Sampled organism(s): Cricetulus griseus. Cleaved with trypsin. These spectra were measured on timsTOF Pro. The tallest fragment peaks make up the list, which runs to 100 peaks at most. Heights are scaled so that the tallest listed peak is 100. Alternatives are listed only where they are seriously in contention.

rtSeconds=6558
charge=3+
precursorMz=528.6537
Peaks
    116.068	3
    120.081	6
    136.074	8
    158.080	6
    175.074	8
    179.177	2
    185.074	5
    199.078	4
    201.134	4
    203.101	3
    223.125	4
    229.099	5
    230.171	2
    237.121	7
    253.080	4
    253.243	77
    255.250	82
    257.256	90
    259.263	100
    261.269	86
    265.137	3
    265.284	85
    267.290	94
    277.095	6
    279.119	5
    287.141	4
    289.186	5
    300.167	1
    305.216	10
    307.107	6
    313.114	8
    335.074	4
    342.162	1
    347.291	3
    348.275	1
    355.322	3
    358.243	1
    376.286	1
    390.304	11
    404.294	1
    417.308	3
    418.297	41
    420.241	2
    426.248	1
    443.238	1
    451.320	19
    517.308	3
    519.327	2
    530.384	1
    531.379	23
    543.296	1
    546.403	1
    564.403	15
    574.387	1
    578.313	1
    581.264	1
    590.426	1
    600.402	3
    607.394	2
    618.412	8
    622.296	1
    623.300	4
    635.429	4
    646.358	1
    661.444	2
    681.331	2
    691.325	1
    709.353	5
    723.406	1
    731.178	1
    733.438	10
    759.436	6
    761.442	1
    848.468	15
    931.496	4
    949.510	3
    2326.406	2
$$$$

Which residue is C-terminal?
Lysine (K)

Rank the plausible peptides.
- [+304.2071]-ILSDDTALK[+304.2071] (secure, 99%)

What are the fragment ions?
a1 (390.304); b1 (418.297); y1 (451.320); b2 (531.379); y2 (564.403); a3 (590.426); b3-H2O (600.402); b3 (618.412); y3 (635.429); b4 (733.438); b5 (848.468); b6-H2O (931.496); b6 (949.510)

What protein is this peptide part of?
UV excision repair protein RAD23 (Rad23b, A0A8C2LWD6), residues 52 to 60.

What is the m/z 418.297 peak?
The signal at m/z 418.297 is annotated b1: the first residue (I), charge 1+.